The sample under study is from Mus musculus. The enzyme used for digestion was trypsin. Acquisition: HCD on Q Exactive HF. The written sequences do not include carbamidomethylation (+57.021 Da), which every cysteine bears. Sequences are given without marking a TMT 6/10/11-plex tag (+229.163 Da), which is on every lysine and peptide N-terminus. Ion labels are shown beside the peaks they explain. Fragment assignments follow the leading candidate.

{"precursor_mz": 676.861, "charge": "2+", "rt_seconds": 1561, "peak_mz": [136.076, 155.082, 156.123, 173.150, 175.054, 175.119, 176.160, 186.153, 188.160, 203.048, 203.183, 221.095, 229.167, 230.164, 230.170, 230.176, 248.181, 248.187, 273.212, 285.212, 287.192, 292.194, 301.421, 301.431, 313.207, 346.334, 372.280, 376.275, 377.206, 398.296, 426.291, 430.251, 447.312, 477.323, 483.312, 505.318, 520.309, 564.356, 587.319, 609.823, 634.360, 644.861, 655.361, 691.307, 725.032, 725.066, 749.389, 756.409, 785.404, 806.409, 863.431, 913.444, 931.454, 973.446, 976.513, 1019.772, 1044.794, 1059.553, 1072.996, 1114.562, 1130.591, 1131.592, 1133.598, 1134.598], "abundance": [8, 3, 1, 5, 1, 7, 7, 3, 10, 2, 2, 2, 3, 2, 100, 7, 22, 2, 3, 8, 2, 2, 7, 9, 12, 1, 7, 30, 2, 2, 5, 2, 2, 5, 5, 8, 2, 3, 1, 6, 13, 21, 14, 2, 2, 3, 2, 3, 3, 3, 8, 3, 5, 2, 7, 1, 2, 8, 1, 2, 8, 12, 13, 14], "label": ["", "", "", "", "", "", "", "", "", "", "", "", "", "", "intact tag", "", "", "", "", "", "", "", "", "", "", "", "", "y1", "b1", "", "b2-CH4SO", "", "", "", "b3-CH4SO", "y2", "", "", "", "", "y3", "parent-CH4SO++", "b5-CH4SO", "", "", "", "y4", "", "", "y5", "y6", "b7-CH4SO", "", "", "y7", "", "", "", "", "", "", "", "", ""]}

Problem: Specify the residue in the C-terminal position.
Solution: Lysine, K.

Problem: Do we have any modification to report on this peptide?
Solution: Yes, it is modified: oxidation on M1.

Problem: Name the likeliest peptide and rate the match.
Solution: M(+15.99)LGGDEEK, very strong, 99%